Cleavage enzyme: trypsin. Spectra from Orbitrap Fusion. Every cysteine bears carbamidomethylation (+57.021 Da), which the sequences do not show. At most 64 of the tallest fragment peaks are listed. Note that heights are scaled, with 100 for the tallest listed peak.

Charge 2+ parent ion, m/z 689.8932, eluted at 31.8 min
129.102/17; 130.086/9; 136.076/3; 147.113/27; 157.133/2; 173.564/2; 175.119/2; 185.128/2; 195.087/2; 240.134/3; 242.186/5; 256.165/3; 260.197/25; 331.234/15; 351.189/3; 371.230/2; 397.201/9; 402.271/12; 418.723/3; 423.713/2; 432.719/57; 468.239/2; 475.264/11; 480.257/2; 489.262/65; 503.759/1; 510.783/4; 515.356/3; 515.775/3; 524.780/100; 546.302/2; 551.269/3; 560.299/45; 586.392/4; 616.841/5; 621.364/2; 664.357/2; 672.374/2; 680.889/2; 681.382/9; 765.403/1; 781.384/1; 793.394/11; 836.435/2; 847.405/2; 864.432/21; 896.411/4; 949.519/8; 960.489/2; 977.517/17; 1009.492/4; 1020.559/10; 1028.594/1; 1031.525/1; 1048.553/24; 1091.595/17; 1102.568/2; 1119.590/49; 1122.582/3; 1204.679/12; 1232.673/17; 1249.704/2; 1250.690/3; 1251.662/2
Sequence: HGRAEIEALAALK
Conf.: high
Close rivals: none in contention
Modified residues: none; Intensity explained: 92%; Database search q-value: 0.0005; Stretches of unproven order: A4-E5
Fragment ions:
129.102/17 [y1-H2O]; 130.086/9 [y1-NH3]; 136.076/3 [?]; 147.113/27 [y1]; 157.133/2 [int. AL-CO]; 173.564/2 [?]; 175.119/2 [?]; 185.128/2 [int. AL]; 195.087/2 [b2]; 240.134/3 [?]; 242.186/5 [y2-H2O]; 256.165/3 [int. ALA]; 260.197/25 [y2]; 331.234/15 [y3]; 351.189/3 [b3]; 371.230/2 [?]; 397.201/9 [b7²⁺]; 402.271/12 [y4]; 418.723/3 [?]; 423.713/2 [b8-H2O²⁺]; 432.719/57 [b8²⁺]; 468.239/2 [?]; 475.264/11 [?]; 480.257/2 [b9-H2O²⁺]; 489.262/65 [b9²⁺]; 503.759/1 [?]; 510.783/4 [?]; 515.356/3 [y5]; 515.775/3 [b10-H2O²⁺]; 524.780/100 [b10²⁺]; 546.302/2 [?]; 551.269/3 [b5]; 560.299/45 [b11²⁺]; 586.392/4 [y6]; 616.841/5 [b12²⁺]; 621.364/2 [y12²⁺]; 664.357/2 [b6]; 672.374/2 [?]; 680.889/2 [precursor-H2O²⁺]; 681.382/9 [precursor-NH3²⁺]; 765.403/1 [a7]; 781.384/1 [?]; 793.394/11 [b7]; 836.435/2 [a8]; 847.405/2 [b8-NH3]; 864.432/21 [b8]; 896.411/4 [?]; 949.519/8 [a9]; 960.489/2 [b9-NH3]; 977.517/17 [b9]; 1009.492/4 [?]; 1020.559/10 [a10]; 1028.594/1 [y10]; 1031.525/1 [b10-NH3]; 1048.553/24 [b10]; 1091.595/17 [a11]; 1102.568/2 [b11-NH3]; 1119.590/49 [b11]; 1122.582/3 [?]; 1204.679/12 [a12]; 1232.673/17 [b12]; 1249.704/2 [?]; 1250.690/3 [?]; 1251.662/2 [?]